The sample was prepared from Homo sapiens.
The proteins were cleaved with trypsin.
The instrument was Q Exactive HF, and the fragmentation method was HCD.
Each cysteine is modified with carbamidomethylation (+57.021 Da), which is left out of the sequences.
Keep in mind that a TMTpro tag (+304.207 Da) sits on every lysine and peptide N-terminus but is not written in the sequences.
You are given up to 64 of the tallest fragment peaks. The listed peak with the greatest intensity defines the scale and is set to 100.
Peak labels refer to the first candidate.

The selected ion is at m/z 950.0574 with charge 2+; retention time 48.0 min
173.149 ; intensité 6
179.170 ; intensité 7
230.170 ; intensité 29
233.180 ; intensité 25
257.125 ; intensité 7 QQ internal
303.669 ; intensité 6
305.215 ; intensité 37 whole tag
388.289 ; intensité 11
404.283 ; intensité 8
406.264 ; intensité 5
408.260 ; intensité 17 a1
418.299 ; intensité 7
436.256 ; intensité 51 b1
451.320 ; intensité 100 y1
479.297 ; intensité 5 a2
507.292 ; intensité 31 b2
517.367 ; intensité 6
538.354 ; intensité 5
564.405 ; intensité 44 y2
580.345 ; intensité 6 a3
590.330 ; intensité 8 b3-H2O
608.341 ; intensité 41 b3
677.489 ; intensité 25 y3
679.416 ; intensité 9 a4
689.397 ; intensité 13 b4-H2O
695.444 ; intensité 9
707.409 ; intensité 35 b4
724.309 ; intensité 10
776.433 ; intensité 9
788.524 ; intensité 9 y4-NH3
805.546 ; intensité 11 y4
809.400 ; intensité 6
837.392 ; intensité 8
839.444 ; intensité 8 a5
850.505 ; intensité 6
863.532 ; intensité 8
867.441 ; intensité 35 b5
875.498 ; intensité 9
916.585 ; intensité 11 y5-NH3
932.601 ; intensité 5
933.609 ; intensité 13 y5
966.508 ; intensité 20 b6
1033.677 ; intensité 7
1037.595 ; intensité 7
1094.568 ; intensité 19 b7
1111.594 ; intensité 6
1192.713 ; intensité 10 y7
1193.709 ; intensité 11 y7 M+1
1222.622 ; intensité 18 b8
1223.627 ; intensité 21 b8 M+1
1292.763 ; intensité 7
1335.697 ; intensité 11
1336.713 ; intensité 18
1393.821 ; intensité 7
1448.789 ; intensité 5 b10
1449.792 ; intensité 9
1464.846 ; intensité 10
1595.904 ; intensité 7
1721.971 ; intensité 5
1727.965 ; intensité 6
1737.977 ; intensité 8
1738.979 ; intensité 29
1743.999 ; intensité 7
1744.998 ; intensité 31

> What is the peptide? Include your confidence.
MATVCVQQLLK
Est. probability: 99%

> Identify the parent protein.
Huntingtin (HTT, P42858), residues 1307 to 1317.